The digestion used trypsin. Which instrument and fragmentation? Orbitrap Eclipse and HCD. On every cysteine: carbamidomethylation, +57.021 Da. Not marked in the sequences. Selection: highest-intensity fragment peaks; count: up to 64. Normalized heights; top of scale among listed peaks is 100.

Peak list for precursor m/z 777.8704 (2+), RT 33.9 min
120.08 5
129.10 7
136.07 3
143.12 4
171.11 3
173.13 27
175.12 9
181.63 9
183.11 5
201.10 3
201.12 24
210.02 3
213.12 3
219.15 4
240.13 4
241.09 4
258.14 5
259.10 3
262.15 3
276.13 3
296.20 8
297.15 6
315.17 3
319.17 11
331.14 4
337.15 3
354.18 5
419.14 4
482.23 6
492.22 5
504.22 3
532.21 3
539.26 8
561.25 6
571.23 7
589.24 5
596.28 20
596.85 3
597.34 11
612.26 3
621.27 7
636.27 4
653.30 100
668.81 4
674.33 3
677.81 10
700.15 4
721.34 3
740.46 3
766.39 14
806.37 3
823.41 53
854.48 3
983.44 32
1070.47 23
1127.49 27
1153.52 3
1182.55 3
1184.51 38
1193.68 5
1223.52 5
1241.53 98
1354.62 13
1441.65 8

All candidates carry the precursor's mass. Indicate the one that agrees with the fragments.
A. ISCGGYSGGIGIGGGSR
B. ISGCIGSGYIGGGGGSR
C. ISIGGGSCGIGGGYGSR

Select C (ISIGGGSCGIGGGYGSR). How many b and y ions does each candidate match? 8 for A, 10 for B and 20 for C.

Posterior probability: 0.99
Matched peaks:
175.12  y1
262.15  y2
319.17  y3
482.23  y4
539.26  y5
596.28  y6
653.30  y7
766.39  y8
823.41  y9
983.44  y10
492.22  y10^2
1070.47  y11
1127.49  y12
1184.51  y13
1241.53  y14
621.27  y14^2
1354.62  y15
677.81  y15^2
1441.65  y16
201.12  b2
636.27  y7-NH3
806.37  y9-NH3
1223.52  y14-H2O
612.26  y14-H2O^2
668.81  y15-H2O^2
183.11  b2-H2O
296.20  b3-H2O
173.13  a2
143.12  internal IG-CO
171.11  internal IG
240.13  internal SIG-H2O
258.14  internal SIG
259.10  internal GGGS
331.14  internal CGI
136.07  Y immonium